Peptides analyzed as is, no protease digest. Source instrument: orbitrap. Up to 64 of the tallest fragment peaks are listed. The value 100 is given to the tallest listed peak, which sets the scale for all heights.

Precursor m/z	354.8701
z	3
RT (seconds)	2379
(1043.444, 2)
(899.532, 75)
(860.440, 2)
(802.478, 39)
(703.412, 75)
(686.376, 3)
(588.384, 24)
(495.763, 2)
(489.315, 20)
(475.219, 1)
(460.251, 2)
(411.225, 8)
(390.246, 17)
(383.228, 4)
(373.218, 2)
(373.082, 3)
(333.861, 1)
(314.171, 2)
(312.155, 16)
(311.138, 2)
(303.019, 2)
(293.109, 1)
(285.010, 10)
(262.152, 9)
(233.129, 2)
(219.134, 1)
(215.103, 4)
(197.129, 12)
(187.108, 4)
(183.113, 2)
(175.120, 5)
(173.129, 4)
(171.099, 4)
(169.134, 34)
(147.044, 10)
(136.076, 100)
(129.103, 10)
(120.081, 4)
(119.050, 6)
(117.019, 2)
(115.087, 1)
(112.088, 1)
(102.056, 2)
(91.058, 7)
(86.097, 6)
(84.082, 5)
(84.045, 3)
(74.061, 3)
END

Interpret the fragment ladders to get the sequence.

The precursor appears at m/z 354.8701 with charge 3+; its neutral mass is 1061.588 Da.

y series read C-terminus first; origin at water plus a proton (19.018):
y1 175.120: +156.102 = R
y2 262.152: +87.032 = S
y3 390.246: +128.094 = K
y4 489.315: +99.069 = V
y5 588.384: +99.069 = V
y6 703.412: +115.028 = D
y7 802.478: +99.066 = V
y8 899.532: +97.054 = P
What is left from the last y ion to MH+: 163.06 = Y

YPVDVVKSR matches; calculated mass 1061.587 Da.

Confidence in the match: 99%
Identified fragments:
m/z 84.082: imm K-NH3
m/z 112.088: imm R-NH3
m/z 136.076: imm Y
m/z 169.134: internal-PV-CO
m/z 175.120: y1
m/z 187.108: internal-VD-CO
m/z 197.129: internal-PV
m/z 215.103: internal-VD
m/z 233.129: a2
m/z 262.152: y2
m/z 312.155: internal-PVD
m/z 314.171: internal-VDV
m/z 373.218: y3-NH3
m/z 390.246: y3
m/z 411.225: internal-PVDV
m/z 475.219: b4
m/z 489.315: y4
m/z 588.384: y5
m/z 703.412: y6
m/z 802.478: y7
m/z 899.532: y8